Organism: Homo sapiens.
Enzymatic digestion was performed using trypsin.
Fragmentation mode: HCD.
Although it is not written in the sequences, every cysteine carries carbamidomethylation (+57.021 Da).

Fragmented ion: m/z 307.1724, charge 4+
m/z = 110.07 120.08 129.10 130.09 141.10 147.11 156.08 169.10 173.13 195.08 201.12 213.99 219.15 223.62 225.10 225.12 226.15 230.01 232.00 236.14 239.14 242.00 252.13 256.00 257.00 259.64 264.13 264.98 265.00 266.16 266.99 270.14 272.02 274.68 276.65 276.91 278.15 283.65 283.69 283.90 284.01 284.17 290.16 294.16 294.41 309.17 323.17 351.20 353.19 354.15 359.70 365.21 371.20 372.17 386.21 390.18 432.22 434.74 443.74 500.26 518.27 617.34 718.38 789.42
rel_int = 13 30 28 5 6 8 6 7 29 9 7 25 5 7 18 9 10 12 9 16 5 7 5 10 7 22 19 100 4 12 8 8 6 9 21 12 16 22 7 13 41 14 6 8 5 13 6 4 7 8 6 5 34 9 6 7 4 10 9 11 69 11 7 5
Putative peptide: NPKPATVFSHK (99%)
Theoretical neutral mass: 1224.6615 Da | Error: -0.8 ppm | Explained intensity: 41% | Taxon: Homo sapiens | Measured neutral mass: 1224.660 Da | Residues whose order the peaks leave open: N1-K3
Interpreted peaks:
ion	m/z
y1	147.11
y2	284.17
y3	371.20
y4	518.27
y4 2+	259.64
y5	617.34
y5 2+	309.17
y6	718.38
y6 2+	359.70
y7	789.42
y8 2+	443.74
y1-H2O	129.10
y1-NH3	130.09
y2-H2O	266.16
y3-H2O	353.19
y4-H2O	500.26
y7-H2O 2+	386.21
y8-H2O 2+	434.74
b2-NH3	195.08
b3-NH3	323.17
int. PAT-H2O	252.13
int. PAT	270.14
int. FSH-H2O	354.15
int. FSH	372.17
H immonium	110.07
F immonium	120.08